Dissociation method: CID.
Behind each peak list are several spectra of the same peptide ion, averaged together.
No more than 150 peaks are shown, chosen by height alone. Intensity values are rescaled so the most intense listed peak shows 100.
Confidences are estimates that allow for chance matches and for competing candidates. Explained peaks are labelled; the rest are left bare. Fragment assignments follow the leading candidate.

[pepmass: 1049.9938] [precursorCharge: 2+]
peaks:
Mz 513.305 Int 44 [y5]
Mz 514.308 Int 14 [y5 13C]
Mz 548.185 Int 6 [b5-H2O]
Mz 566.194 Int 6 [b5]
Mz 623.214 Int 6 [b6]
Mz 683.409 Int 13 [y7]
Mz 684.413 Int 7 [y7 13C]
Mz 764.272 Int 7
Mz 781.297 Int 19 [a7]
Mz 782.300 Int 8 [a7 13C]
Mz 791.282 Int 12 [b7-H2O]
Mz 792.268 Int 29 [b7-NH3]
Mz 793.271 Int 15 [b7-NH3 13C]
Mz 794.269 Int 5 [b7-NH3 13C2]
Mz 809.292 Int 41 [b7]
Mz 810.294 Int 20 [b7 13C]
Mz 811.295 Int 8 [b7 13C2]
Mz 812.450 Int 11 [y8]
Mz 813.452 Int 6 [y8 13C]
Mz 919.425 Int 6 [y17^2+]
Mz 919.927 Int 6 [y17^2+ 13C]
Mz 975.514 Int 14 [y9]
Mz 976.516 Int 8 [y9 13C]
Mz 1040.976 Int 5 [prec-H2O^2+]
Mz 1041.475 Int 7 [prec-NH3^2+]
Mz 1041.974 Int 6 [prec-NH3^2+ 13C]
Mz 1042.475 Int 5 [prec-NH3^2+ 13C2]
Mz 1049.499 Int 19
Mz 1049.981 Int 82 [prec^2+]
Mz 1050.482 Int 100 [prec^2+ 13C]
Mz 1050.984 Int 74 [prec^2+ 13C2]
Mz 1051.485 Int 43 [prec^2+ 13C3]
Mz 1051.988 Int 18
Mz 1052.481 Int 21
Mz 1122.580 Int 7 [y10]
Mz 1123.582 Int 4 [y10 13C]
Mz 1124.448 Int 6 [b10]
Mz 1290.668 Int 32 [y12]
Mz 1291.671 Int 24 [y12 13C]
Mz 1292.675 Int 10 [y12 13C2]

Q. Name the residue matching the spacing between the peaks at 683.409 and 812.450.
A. That is a gap of 129.041, so it matches glutamate (E) (residue mass 129.043).

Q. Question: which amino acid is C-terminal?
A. The residue is arginine (R).

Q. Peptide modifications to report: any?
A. Yes, it has carbamidomethylation on C5.

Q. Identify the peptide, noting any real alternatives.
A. FNSGC[Carbamidomethyl]GWPAFYEGLPGAIR, probability 99%

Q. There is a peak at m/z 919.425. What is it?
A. m/z: 919.425 | Ion: y17^2+ | Description: the last 17 residues (SGCGWPAFYEGLPGAIR), charge 2+